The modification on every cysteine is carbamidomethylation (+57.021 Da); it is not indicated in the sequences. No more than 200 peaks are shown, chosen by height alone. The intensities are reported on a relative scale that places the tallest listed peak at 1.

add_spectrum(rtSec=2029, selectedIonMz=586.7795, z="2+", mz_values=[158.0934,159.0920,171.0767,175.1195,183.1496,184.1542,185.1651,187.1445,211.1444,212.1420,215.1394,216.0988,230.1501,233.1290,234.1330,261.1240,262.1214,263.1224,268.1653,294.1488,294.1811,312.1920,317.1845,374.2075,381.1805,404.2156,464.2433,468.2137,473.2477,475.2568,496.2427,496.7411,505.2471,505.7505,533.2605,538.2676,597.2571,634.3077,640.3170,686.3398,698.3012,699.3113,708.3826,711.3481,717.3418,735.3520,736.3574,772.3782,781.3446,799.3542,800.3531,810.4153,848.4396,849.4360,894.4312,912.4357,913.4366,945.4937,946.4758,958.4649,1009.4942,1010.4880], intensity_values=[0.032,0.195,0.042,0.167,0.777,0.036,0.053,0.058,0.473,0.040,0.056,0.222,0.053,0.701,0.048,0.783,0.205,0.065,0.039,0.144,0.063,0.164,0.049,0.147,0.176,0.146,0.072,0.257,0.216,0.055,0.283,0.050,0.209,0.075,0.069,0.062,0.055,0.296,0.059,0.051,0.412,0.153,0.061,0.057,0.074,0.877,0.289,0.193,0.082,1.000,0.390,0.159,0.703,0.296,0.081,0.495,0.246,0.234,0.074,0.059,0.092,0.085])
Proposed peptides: {"YPLTTESSM[+15.9949]K": "99%"}
Bonds covered: 8 of 9
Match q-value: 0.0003
Fragment assignments:
* 183.1496 = internal PL-CO
* 184.1542 = internal PL-CO iso1
* 187.1445 = internal LT-CO
* 211.1444 = internal PL
* 215.1394 = internal LT
* 230.1501 = y2-CH4SO
* 233.1290 = a2
* 234.1330 = a2 iso1
* 261.1240 = b2
* 294.1488 = y2
* 294.1811 = internal PLT-H2O
* 312.1920 = internal PLT
* 317.1845 = y3-CH4SO
* 374.2075 = b3
* 381.1805 = y3
* 404.2156 = y4-CH4SO
* 468.2137 = y4
* 473.2477 = y9-CH4SO++
* 475.2568 = b4
* 496.2427 = y9-H2O++
* 496.7411 = y9-H2O++ iso1
* 505.2471 = y9++
* 505.7505 = y9++ iso1
* 533.2605 = y5-CH4SO
* 597.2571 = y5
* 634.3077 = y6-CH4SO
* 698.3012 = y6
* 735.3520 = y7-CH4SO
* 736.3574 = y7-CH4SO iso1
* 781.3446 = y7-H2O
* 799.3542 = y7
* 800.3531 = y7 iso1
* 848.4396 = y8-CH4SO
* 849.4360 = y8-CH4SO iso1
* 894.4312 = y8-H2O
* 912.4357 = y8
* 913.4366 = y8 iso1
* 945.4937 = y9-CH4SO
* 1009.4942 = y9

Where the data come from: The sample: organism: Thalassiosira pseudonana; strain: CCMP1335; material: whole cells; treatment: cobalt added (no zinc); time: log phase; medium: EDTA-buffered trace metal seawater medium. The digesting enzyme was trypsin. Which instrument? Q Exactive.